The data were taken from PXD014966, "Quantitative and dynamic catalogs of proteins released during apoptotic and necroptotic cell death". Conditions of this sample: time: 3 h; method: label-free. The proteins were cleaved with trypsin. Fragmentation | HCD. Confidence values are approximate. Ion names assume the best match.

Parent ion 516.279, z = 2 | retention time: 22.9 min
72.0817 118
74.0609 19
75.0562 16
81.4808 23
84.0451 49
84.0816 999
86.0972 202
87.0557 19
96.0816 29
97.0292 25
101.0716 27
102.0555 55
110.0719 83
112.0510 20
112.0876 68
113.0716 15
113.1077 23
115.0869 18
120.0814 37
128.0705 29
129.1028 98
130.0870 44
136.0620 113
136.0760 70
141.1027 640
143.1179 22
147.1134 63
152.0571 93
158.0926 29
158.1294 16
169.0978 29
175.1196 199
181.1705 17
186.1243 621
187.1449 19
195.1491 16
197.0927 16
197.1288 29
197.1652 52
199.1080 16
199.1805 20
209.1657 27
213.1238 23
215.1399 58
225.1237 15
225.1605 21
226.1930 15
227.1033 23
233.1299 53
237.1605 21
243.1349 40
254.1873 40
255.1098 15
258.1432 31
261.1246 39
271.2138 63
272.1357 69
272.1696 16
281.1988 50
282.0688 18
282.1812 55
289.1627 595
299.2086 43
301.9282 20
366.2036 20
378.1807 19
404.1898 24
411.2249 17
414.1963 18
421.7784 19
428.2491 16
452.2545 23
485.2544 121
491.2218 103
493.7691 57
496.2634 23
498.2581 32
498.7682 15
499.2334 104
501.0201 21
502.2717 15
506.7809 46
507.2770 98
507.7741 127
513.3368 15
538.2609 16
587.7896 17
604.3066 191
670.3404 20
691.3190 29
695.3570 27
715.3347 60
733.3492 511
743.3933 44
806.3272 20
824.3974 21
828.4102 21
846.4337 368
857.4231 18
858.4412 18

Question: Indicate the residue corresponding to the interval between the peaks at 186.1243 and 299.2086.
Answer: The two peaks differ by 113.0843; this matches leucine or isoleucine (L/I), residue mass 113.0841.

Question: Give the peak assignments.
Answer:
m/z 175.1196: y1+ +R
m/z 289.1627: y2+ +N
m/z 404.1898: y3+ +D
m/z 491.2218: y4+ +S
m/z 604.3066: y5+ +L
m/z 733.3492: y6+ +E
m/z 846.4337: y7+ +L
m/z 186.1243: b1+ +[Carbamidomethyl]-K
m/z 299.2086: b2+ +L
m/z 428.2491: b3+ +E
m/z 743.3933: b6+ +LSD
m/z 158.0926: y1-NH3+
m/z 272.1357: y2-NH3+
m/z 715.3347: y6-H2O+
m/z 281.1988: b2-H2O+
m/z 282.1812: b2-NH3+
m/z 411.2249: b3-NH3+
m/z 158.1294: a1+
m/z 271.2138: a2+
m/z 507.2770: p-H2O++
m/z 215.1399: internal LE-CO
m/z 225.1237: internal LE-H2O
m/z 243.1349: internal LE
m/z 84.0451: E-H2O immonium
m/z 84.0816: K-NH3 immonium
m/z 86.0972: L/I immonium
m/z 87.0557: N immonium
m/z 102.0555: E immonium
m/z 112.0876: R-NH3 immonium

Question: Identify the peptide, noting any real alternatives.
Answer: [Carbamidomethyl]-KLELSDNR (very likely, 85%) or K[Carbamidomethyl]LELSDNR (long shot, 5%)
Localization is not certain.

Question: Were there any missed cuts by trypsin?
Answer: The count is 1, after K1.

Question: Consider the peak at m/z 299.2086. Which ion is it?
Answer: The peak at m/z 299.2086 is the ion b2+, which here means the first 2 residues (KL), charge 1+.

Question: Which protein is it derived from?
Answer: Acidic leucine-rich nuclear phosphoprotein 32 family member A (ANP32A, P39687), residues 68 to 75.